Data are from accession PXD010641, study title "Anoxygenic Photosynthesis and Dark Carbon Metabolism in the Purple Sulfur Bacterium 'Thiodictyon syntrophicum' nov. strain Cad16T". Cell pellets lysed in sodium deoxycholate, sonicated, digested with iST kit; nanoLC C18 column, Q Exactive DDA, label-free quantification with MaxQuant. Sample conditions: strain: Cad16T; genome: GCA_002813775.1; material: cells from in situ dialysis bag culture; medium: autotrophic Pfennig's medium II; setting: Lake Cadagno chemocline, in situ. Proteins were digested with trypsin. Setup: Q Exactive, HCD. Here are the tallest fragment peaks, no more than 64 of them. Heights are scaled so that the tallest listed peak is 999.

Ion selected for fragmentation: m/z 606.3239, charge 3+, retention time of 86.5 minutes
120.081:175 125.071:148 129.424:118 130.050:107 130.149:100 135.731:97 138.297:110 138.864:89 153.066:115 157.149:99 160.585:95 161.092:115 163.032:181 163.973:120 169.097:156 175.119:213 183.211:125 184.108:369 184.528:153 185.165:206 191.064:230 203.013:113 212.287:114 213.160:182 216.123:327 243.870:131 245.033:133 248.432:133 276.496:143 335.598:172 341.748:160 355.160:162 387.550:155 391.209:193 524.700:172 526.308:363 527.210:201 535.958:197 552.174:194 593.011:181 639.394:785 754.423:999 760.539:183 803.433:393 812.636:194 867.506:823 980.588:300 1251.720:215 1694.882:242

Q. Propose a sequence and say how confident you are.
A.
1. NPPAGEGDVLLDLLTHR | very strong

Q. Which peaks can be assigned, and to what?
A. 169.10: internal-PA | 175.12: y1 | 184.11: a2 | 185.17: internal-VL-CO | 213.16: internal-VL | 355.16: internal-PAGE | 526.31: y4 | 527.21: internal-PAGEGD | 535.96: y15+++ | 639.39: y5 | 754.42: y6 | 803.43: y15++ | 867.51: y7 | 980.59: y8